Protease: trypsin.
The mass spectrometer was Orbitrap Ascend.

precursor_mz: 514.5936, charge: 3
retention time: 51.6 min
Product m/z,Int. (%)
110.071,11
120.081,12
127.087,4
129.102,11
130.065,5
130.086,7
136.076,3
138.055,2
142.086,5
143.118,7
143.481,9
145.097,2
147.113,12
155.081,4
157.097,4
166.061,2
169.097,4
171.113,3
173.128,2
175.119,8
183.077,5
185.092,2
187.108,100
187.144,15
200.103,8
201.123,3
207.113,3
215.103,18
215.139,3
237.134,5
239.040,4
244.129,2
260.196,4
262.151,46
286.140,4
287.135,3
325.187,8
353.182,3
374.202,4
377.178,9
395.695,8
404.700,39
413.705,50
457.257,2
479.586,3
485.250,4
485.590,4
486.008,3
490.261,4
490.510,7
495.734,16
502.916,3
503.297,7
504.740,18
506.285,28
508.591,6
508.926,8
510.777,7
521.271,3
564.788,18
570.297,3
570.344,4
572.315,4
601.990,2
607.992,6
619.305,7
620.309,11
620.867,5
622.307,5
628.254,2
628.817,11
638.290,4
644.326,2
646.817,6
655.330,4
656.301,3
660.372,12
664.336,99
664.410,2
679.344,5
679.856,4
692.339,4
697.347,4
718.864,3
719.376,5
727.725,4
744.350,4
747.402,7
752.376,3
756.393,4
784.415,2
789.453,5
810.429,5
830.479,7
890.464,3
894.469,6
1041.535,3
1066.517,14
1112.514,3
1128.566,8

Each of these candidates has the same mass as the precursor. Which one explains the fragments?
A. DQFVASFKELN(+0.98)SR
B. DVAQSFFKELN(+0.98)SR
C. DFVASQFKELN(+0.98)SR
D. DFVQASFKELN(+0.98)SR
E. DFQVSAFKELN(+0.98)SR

B: DVAQSFFKELN(+0.98)SR.

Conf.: almost certain, 99%
Annotation: 120.081 immonium F | 143.118 internal-VA-CO | 171.113 internal-VA | 175.119 y1 | 187.108 a2 | 200.103 internal-AQ | 215.103 b2 | 262.151 y2 | 286.140 b3 | 287.135 internal-AQS | 374.202 y6++ | 377.178 y3 | 490.261 y4 | 508.591 p-H2O+++ | 508.926 p-H2O+++ isotope | 521.271 y8++ | 564.788 y9++ | 619.305 y5 | 620.309 y10-NH3++ | 628.817 y10++ | 655.330 y11-H2O++ | 664.336 y11++ | 747.402 y6 | 894.469 y7 | 1041.535 y8 | 1128.566 y9